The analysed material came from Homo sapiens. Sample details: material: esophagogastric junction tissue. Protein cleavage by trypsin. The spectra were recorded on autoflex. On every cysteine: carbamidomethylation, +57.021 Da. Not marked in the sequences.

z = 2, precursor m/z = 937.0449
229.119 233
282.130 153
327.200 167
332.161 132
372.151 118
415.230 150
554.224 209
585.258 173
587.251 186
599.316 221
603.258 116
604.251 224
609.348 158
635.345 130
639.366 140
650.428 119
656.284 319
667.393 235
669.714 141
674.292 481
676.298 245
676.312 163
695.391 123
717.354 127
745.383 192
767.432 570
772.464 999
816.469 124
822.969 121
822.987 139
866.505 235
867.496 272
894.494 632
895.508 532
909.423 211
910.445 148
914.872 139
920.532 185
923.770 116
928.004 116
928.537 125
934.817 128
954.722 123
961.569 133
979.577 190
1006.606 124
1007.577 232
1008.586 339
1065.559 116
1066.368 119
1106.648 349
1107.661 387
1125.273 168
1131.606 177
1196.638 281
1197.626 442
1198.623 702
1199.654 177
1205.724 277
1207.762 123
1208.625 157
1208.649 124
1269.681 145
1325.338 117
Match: DITPLQVVLPN[+0.9840]TALHLK (weak)
Measured neutral mass: 1872.075 Da
Marked peaks:
| m/z | ion |
|---|---|
| 229.119 | b(2) |
| 327.200 | int(QVV) |
| 667.393 | y(12)(2+) |
| 767.432 | b(7) |
| 772.464 | y(14)(2+) |
| 822.987 | y(15)(2+) |
| 866.505 | b(8) |
| 894.494 | y(8) |
| 928.537 | precursor-NH3(2+) |
| 961.569 | b(9)-H2O |
| 979.577 | b(9) |
| 1007.577 | y(9) |
| 1106.648 | y(10) |
| 1107.661 | y(10) isotope |
| 1205.724 | y(11) |